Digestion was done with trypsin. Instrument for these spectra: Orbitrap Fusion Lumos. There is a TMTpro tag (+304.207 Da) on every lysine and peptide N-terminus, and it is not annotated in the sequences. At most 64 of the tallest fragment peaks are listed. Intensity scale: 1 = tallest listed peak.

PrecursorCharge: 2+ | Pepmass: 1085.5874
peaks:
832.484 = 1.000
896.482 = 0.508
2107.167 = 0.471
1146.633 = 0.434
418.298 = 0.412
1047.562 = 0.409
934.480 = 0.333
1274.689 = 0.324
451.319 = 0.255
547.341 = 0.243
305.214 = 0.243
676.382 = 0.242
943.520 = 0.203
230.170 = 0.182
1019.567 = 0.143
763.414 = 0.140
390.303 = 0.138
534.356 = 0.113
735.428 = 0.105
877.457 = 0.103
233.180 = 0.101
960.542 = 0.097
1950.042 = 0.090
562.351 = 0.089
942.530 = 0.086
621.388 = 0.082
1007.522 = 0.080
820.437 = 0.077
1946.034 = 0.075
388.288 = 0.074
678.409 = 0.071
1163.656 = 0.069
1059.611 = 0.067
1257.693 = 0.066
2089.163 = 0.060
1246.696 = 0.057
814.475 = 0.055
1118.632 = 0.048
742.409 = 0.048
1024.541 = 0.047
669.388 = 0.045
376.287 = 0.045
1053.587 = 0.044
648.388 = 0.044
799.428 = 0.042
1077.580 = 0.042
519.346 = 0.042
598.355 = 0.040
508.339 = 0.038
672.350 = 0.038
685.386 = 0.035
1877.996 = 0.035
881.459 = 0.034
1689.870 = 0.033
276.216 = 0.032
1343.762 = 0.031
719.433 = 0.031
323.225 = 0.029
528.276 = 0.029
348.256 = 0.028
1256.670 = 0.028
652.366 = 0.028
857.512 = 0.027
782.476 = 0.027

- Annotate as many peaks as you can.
  451.319: y1+
598.355: y2+
685.386: y3+
742.409: y4+
799.428: y5+
896.482: y6+
1024.541: y7+
418.298: b1+
547.341: b2+
676.382: b3+
763.414: b4+
820.437: b5+
877.457: b6+
934.480: b7+
1047.562: b8+
1146.633: b9+
1274.689: b10+
534.356: y2-CH4SO+
621.388: y3-CH4SO+
678.409: y4-CH4SO+
735.428: y5-CH4SO+
832.484: y6-CH4SO+
960.542: y7-CH4SO+
1007.522: y7-NH3+
1059.611: y8-CH4SO+
1343.762: y12-CH4SO+
1256.670: b10-H2O+
390.303: a1+
519.346: a2+
648.388: a3+
1019.567: a8+
1118.632: a9+
1246.696: a10+
1053.587: prec-CH4SO++
305.214: intact tag

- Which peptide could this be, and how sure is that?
  #1 LEESGGGLVQPGGSM[+15.9949]K (85%)
#2 IEESGGGLVQPGGSM[+15.9949]K (15%)
Leucine and isoleucine cannot be told apart here.

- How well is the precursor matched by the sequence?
  The deviation from the calculated m/z of 1085.5871 is +0.3 ppm.

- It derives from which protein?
  Ig heavy chain V-III region A4 (P01796), residues 4 to 19; the same sequence is also encoded elsewhere (other genes: 11).

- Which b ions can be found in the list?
  b1, b2, b3, b4, b5, b6, b7, b8, b9 and b10.